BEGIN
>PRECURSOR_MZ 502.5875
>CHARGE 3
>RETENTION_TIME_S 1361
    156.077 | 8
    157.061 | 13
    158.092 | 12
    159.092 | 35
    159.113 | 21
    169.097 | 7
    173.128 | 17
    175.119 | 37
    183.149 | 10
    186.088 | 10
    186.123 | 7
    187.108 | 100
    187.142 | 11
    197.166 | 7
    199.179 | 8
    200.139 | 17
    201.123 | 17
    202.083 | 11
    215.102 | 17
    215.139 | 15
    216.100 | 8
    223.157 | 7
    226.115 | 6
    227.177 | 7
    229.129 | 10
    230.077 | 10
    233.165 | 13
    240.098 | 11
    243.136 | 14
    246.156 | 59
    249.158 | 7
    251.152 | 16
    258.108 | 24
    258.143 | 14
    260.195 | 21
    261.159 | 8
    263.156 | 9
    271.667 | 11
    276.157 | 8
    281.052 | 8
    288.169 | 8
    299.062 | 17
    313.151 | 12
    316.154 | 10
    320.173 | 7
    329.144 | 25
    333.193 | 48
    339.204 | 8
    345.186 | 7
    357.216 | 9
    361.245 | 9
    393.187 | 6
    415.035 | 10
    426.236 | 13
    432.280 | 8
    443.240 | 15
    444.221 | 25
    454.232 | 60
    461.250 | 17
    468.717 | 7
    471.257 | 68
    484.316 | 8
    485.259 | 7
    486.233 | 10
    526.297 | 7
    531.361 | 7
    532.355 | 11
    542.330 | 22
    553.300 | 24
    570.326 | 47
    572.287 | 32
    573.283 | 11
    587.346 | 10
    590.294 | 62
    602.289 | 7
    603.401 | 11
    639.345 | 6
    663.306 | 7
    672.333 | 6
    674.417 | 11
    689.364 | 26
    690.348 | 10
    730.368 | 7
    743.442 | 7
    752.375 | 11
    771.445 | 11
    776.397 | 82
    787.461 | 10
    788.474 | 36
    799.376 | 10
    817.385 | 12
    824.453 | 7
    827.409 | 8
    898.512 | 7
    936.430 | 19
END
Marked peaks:
- y2, 333.19
- y3, 461.25
- y4, 590.29
- y5, 689.36
- y5²⁺, 345.19
- y6, 776.40
- y7, 936.43
- y7²⁺, 468.72
- b3, 357.22
- b4, 471.26
- b5, 570.33
- b7, 817.39
- y3-H2O, 443.24
- y3-NH3, 444.22
- y4-H2O, 572.29
- y5-NH3, 672.33
- b3-H2O, 339.20
- b4-NH3, 454.23
- b5-NH3, 553.30
- b7-H2O, 799.38
- a5, 542.33
- DNV internal, 329.14
- W immonium, 159.09
Likeliest peptide: KIDNVC(cam)SVEQWK
Certainty: 0.99
Mods: carbamidomethylation on C6
Calculated mass: 1504.7344 Da
Order not shown by the fragments: K1-D3, W11-K12

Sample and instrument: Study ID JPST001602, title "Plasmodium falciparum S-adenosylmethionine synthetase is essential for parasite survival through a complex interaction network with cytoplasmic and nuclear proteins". The sample: organism: Plasmodium falciparum; strain: NF54; extract: streptavidin pull-down of biotinylated proteins; method: nanoLC-MS/MS Orbitrap Exploris 480 DDA positive mode. Proteins were subjected to digestion with trypsin. Fragmentation: HCD.